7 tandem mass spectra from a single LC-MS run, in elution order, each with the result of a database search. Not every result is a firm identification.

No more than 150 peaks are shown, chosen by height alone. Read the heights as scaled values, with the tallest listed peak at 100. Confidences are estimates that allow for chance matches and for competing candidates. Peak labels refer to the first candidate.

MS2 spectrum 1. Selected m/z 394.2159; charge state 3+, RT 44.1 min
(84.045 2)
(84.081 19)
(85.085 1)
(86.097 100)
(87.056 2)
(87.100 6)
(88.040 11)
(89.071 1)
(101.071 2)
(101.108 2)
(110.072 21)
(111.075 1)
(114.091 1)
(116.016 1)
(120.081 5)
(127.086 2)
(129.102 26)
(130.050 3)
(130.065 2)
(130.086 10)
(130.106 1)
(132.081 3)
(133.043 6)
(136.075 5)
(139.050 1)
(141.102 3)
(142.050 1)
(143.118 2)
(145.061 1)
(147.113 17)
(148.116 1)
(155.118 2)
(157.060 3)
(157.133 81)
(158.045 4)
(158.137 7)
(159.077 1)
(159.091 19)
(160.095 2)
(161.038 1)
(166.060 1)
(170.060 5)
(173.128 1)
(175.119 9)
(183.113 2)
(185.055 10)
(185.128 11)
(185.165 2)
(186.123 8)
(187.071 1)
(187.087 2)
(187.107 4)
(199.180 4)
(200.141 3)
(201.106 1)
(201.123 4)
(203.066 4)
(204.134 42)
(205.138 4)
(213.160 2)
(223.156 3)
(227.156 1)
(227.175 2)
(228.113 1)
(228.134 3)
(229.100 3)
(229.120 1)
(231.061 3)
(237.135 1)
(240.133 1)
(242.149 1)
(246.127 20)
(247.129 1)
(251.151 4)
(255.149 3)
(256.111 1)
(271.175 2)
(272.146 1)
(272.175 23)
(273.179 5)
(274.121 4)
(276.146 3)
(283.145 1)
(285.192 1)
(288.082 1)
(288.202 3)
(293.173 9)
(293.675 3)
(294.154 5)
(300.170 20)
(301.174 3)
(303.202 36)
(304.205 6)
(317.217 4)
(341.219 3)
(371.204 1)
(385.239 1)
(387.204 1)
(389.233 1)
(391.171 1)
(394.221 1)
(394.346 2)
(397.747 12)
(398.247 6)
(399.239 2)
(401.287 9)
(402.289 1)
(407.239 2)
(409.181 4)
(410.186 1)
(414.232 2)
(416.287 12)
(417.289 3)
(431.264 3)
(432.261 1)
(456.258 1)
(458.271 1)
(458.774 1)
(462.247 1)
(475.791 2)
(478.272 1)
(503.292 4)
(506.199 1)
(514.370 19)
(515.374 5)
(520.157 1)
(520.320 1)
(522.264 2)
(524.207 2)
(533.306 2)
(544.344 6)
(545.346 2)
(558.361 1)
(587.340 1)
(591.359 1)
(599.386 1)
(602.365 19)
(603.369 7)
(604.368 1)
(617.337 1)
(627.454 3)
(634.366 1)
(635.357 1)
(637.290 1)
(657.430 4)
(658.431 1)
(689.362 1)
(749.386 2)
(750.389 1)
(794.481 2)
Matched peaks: y1 = 147.113 | y2 = 204.134 | y3 = 317.217 | y4 = 431.264 | y5 = 544.344 | y6 = 657.430 | y7 = 794.481 | y7++ = 397.747 | y9++ = 475.791 | y10++ = 533.306 | b2 = 231.061 | b3 = 288.082 | b5 = 524.207 | b6 = 637.290 | y1-H2O = 129.102 | y1-NH3 = 130.086 | y2-H2O = 186.123 | y2-NH3 = 187.107 | y4-NH3 = 414.232 | y7-NH3++ = 389.233 | b5-H2O = 506.199 | a1 = 88.040 | a2 = 203.066 | internal GVH = 294.154 | internal ILN = 341.219 | internal GVHI = 407.239 | internal DGVH = 409.181 | imm K-NH3 = 84.081 | imm L/I = 86.097 | imm N = 87.056 | imm K = 101.108 | imm H = 110.072 | imm K-NH3 isotope = 85.085 | imm L/I isotope = 87.100 | imm H isotope = 111.075 | y1 isotope = 148.116 | y2 isotope = 205.138 | y7++ isotope = 398.247 | internal DGVH isotope = 410.186 | y5 isotope = 545.346 | y6 isotope = 658.431
Proposed peptide: N(+0.98)DGVHILNIGK
Confidence in the match: 0.99
Alternatives: none in contention
Formula: C51H85N15O17; Theoretical neutral mass: 1179.6248 Da; Backbone bonds with an ion: 10 of 10; Protein's organism: Phaeodactylum tricornutum; Stretches of unproven order: none

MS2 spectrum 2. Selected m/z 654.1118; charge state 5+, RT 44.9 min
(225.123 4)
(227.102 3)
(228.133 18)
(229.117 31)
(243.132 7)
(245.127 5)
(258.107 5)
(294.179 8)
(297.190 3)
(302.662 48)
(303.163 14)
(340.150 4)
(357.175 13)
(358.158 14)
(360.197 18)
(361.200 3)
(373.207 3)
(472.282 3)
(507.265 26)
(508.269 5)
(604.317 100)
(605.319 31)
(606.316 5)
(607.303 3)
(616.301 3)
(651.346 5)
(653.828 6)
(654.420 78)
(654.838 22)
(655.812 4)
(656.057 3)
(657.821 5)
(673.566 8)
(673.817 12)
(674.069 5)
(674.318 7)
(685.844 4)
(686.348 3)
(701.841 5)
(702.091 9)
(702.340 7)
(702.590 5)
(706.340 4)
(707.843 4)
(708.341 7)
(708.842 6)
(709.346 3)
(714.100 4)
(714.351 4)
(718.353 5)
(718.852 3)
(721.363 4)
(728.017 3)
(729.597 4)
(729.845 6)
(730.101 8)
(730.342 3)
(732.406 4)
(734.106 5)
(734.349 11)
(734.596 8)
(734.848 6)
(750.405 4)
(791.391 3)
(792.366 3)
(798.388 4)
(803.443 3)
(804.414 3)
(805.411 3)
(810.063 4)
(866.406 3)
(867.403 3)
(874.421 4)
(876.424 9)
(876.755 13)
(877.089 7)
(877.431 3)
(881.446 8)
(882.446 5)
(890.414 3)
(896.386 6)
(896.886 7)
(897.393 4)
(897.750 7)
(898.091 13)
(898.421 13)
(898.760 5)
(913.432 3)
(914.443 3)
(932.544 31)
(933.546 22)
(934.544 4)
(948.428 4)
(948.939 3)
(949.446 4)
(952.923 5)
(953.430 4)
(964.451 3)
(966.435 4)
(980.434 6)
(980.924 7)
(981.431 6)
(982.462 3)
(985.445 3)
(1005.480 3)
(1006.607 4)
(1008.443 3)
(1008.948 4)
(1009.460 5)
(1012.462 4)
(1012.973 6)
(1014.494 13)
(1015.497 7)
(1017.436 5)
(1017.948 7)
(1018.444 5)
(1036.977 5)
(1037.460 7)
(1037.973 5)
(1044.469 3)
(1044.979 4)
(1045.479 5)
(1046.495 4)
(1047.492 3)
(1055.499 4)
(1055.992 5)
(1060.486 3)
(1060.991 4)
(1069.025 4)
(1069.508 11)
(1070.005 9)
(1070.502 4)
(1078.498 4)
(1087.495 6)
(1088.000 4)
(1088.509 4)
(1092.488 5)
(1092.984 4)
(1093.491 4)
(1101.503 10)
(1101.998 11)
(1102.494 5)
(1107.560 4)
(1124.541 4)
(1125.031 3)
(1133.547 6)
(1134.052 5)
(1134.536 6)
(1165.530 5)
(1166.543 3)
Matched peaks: y4 = 360.197 | y5 = 507.265 | y6 = 604.317 | y6++ = 302.662 | y7 = 732.406 | y8 = 803.443 | y13++ = 718.353 | y17++ = 985.445 | b2 = 229.117 | b3 = 358.158 | y15-H2O++ = 867.403 | b3-H2O = 340.150 | b9-H2O = 1012.462 | internal PAK = 297.190 | y6++ isotope = 303.163 | y4 isotope = 361.200 | y5 isotope = 508.269 | y6 isotope = 605.319 | y13++ isotope = 718.852
Proposed peptide: DIELAEVEMPGLM(+15.99)AC(+57.02)RE(+57.02)EYGPAKPFGGAR
Confidence in the match: 0.15
Alternatives: DIELAEVEMPGLM(+15.99)AC(+57.02)REE(+57.02)YGPAKPFGGAR (0.15)
The site of the modification is ambiguous.

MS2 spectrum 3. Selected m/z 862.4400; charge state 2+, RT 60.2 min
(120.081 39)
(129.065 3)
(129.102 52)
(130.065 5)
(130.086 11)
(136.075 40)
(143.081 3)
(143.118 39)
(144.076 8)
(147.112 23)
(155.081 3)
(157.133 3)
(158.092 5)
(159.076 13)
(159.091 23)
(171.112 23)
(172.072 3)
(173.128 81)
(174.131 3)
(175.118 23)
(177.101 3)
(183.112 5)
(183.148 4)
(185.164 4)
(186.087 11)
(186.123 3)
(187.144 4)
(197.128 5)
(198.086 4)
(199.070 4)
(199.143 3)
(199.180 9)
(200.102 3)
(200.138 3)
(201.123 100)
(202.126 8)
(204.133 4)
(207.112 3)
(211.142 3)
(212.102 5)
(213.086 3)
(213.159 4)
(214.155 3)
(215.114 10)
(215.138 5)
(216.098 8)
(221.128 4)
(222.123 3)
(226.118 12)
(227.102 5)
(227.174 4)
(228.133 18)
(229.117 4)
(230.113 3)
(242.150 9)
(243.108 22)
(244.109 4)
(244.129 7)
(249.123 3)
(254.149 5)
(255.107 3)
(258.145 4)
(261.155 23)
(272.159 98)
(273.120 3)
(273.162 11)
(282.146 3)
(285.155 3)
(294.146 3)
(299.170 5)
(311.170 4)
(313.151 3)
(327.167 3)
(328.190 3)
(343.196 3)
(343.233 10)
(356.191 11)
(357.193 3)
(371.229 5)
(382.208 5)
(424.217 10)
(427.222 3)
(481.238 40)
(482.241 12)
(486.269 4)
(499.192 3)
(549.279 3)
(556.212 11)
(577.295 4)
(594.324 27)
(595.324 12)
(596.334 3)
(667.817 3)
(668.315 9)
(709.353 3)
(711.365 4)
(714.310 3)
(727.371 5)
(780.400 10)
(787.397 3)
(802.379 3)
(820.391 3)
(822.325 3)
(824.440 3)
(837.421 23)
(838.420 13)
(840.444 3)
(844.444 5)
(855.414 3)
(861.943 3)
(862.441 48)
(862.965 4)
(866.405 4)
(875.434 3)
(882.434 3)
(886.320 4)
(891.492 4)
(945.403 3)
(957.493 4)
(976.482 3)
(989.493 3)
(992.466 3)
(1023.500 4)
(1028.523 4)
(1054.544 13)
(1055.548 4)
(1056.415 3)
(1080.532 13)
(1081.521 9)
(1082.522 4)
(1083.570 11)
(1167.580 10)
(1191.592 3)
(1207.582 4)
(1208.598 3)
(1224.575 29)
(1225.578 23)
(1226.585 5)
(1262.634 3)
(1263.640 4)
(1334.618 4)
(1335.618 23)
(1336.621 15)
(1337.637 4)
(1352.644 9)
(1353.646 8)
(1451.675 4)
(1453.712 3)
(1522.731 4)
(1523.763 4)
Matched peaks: y1 = 147.112 | y2 = 261.155 | y3 = 424.217 | y4 = 481.238 | y5 = 594.324 | y6 = 780.400 | y7 = 837.421 | y8 = 1023.500 | y9 = 1080.532 | y11 = 1224.575 | y12 = 1352.644 | y14 = 1522.731 | b2 = 201.123 | b3 = 272.159 | b4 = 371.229 | y1-H2O = 129.102 | y1-NH3 = 130.086 | y2-NH3 = 244.129 | y5-NH3 = 577.295 | y7-NH3 = 820.391 | y12-H2O = 1334.618 | y12-NH3 = 1335.618 | y12-H2O++ = 667.817 | y12-NH3++ = 668.315 | b2-H2O = 183.112 | b3-H2O = 254.149 | a2 = 173.128 | a4 = 343.233 | internal VA-CO = 143.118 | internal QG-CO = 158.092 | internal VA = 171.112 | internal QG = 186.087 | internal VQ-CO = 200.138 | internal VQ = 228.133 | internal GW = 244.109 | internal QGS-H2O = 255.107 | internal QGS = 273.120 | internal VQG = 285.155 | internal AVQ = 299.170 | internal AVQG = 356.191 | internal GWL = 357.193 | imm Y = 136.075 | imm W = 159.091 | a2 isotope = 174.131 | b2 isotope = 202.126 | b3 isotope = 273.162 | y4 isotope = 482.241 | y5 isotope = 595.324 | y7 isotope = 838.420 | y11 isotope = 1225.578 | y11 2nd isotope = 1226.585 | y12-NH3 isotope = 1336.621 | y12 isotope = 1353.646
Proposed peptide: TVAVQGSGWGWLGYNK isolated at M+1
Confidence in the match: 0.90
Alternatives: none in contention
Formula: C80H115N21O22; Theoretical neutral mass: 1721.8526 Da; Backbone bonds with an ion: 13 of 15; Protein's organism: Phaeodactylum tricornutum; Stretches of unproven order: T1-V2, G6-S7

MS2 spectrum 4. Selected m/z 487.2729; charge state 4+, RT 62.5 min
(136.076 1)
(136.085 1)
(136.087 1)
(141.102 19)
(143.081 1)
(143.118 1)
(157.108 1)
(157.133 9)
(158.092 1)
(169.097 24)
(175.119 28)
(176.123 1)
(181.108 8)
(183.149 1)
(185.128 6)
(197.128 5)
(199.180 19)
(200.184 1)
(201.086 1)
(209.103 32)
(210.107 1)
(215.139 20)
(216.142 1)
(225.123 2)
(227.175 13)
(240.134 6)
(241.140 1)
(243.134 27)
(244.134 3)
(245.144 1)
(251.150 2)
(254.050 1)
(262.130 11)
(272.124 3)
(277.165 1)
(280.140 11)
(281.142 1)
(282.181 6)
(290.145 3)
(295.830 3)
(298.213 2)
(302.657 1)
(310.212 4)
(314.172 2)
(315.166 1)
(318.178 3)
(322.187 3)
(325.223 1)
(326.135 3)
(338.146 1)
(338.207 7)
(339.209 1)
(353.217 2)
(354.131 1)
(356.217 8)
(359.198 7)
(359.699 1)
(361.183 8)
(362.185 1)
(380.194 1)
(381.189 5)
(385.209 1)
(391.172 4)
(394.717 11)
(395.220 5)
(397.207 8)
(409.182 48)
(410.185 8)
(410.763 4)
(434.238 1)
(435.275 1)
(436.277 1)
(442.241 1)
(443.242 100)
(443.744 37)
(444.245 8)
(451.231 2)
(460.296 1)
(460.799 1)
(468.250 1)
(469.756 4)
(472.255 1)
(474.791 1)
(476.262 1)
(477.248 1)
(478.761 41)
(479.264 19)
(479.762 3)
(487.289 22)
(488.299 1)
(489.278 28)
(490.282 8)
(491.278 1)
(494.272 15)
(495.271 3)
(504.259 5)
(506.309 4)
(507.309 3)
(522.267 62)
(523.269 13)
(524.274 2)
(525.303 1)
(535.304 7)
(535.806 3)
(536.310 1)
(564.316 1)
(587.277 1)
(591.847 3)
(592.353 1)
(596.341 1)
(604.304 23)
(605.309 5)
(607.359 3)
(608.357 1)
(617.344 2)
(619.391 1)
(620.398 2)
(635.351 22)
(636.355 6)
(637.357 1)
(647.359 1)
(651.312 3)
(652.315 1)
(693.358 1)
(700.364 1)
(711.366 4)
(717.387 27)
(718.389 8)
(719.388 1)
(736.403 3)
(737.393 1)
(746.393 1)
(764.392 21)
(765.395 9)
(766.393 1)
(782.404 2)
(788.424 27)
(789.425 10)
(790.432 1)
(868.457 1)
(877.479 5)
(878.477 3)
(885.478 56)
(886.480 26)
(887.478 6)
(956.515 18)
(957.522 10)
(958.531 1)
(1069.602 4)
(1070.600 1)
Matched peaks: y1 = 175.119 | y3 = 489.278 | y3++ = 245.144 | y5 = 717.387 | y5++ = 359.198 | y11++ = 711.366 | b2 = 227.175 | b3 = 298.213 | y1-H2O = 157.108 | y1-NH3 = 158.092 | y3-NH3 = 472.255 | y5-NH3 = 700.364 | b16-H2O++ = 877.479 | a2 = 199.180 | imm Y = 136.076 | y1 isotope = 176.123 | a2 isotope = 200.184 | y5++ isotope = 359.699 | y3 isotope = 490.282 | y5 isotope = 718.389 | y5 2nd isotope = 719.388
Proposed peptide: ILAGLGNYKDAIVEE(+57.02)KR
Confidence in the match: 0.30
Alternatives: ILAGLGNYKDAIVEEK(+57.02)R (0.05)
The site of the modification is ambiguous.

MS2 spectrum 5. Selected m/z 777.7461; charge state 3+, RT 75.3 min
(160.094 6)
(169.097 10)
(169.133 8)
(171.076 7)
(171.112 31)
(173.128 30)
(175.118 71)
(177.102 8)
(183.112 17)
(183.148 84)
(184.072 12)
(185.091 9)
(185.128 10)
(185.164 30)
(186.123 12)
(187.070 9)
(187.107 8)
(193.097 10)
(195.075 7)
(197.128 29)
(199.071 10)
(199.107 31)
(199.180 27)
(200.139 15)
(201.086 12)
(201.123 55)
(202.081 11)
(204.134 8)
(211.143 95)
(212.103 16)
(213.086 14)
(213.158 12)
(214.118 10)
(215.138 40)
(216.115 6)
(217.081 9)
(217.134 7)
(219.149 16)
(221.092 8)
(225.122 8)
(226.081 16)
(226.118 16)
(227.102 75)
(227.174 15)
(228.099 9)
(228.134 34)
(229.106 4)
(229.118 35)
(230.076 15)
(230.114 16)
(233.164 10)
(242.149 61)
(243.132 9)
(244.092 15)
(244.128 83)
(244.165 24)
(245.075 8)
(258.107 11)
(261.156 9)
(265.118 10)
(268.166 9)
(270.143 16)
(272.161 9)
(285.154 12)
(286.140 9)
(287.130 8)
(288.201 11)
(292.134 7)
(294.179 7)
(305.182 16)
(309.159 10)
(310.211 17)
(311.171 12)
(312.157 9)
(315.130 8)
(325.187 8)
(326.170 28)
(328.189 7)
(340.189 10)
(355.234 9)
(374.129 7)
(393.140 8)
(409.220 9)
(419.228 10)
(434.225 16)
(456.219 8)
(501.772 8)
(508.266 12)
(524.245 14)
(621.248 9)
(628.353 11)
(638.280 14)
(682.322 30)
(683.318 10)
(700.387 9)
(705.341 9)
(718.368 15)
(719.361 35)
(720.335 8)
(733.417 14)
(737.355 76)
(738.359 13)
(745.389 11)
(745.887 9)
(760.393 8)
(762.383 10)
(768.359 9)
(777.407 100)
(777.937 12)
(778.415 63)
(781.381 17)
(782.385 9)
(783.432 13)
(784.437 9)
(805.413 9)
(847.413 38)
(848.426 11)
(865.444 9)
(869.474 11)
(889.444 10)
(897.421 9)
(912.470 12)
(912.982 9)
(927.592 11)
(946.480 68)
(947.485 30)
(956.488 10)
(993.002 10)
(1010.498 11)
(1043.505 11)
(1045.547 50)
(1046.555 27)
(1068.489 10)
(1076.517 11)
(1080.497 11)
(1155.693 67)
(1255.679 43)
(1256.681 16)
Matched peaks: y3 = 305.182 | y4 = 434.225 | y7 = 718.368 | y8 = 847.413 | y9 = 946.480 | y10 = 1045.547 | y12 = 1255.679 | y12++ = 628.353 | b4 = 409.220 | b5 = 524.245 | b6 = 638.280 | b7 = 737.355 | b10 = 1076.517 | y2-H2O = 200.139 | y2-NH3 = 201.123 | b3-H2O = 292.134 | b7-H2O = 719.361 | b7-NH3 = 720.335 | internal NAV = 285.154 | internal PLV = 310.211 | internal NVP = 311.171 | internal ENA = 315.130 | internal VPE = 326.170 | b7 isotope = 738.359 | y9 isotope = 947.485 | y10 isotope = 1046.555 | y12 isotope = 1256.681
Proposed peptide: GH(+15.99)VVDNVPEIPLVVENAVESAK
Confidence in the match: 0.70
Alternatives: none in contention

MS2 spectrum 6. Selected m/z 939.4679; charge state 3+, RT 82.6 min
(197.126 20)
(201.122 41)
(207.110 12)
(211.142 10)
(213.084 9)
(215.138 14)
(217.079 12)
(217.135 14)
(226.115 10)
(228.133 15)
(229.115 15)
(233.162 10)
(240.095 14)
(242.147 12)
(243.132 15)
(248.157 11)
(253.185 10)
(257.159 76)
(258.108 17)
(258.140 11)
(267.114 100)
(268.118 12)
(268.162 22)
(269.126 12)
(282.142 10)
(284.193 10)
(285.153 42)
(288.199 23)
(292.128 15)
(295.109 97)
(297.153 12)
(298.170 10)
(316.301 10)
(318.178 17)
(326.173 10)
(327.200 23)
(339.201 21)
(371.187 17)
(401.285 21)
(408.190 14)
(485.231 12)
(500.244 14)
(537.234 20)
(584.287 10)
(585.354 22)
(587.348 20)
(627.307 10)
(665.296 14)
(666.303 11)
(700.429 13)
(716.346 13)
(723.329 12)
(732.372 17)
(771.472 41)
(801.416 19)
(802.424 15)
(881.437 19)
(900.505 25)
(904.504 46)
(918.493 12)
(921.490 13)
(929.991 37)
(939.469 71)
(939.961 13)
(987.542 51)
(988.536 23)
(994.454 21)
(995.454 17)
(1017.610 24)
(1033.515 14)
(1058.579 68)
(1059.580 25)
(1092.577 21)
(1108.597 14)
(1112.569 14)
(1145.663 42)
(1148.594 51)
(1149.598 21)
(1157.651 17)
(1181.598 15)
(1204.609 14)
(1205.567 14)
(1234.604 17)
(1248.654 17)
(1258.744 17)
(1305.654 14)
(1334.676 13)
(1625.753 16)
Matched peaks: y2 = 288.199 | y3 = 401.285 | y5 = 587.348 | y6 = 700.429 | y7 = 771.472 | y8 = 900.505 | y9 = 987.542 | y10 = 1058.579 | y11 = 1157.651 | y17++ = 929.991 | y21++ = 1204.609 | b2 = 295.109 | b3 = 408.190 | b4 = 537.234 | b5 = 665.296 | y17-NH3++ = 921.490 | a2 = 267.114 | internal PTK = 327.200 | internal IEQ = 371.187 | a2 isotope = 268.118 | b5 isotope = 666.303 | y10 isotope = 1059.580
Proposed peptide: MYIEQYEPTKIDM(+15.99)VASEALADLIR isolated at M+1
Confidence in the match: 0.95
Alternatives: none in contention
Formula: C124H199N29O41S2; Theoretical neutral mass: 2814.3820 Da; Backbone bonds with an ion: 14 of 23; Protein's organism: Phaeodactylum tricornutum; Stretches of unproven order: M1-Y2, Y6-E7, P8-M13, A20-D21, I23-R24

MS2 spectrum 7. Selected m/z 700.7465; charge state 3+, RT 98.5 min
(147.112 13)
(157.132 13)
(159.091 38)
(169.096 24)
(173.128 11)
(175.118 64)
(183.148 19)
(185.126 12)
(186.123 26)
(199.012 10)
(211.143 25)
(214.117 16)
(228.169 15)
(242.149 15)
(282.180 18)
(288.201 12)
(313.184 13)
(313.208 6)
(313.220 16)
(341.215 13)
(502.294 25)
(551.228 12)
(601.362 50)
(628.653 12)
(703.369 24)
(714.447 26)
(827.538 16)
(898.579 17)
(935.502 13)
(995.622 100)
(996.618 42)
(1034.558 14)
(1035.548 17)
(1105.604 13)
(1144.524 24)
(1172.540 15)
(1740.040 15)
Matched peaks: y1 = 175.118 | y4 = 502.294 | y5 = 601.362 | y6 = 714.447 | y7 = 827.538 | y8 = 898.579 | y9 = 995.622 | b2 = 185.126 | b3 = 242.149 | b4 = 341.215 | b9 = 935.502 | b10 = 1034.558 | b11 = 1105.604 | a2 = 157.132 | a4 = 313.220 | internal AP = 169.096 | internal NV-CO = 186.123 | internal NV = 214.117 | internal PAL = 282.180 | y9 isotope = 996.618
Proposed peptide: ALGVLGFYNVAPALLVVLDR
Confidence in the match: 0.75
Alternatives: none in contention

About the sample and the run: The material is from Phaeodactylum tricornutum. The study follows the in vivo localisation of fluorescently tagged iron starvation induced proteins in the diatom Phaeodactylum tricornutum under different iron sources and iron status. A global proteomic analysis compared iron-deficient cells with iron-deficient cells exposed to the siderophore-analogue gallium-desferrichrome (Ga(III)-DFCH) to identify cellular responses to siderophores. The sample: material: cells. Digestion enzyme: trypsin. The measurements were made on Q Exactive Plus.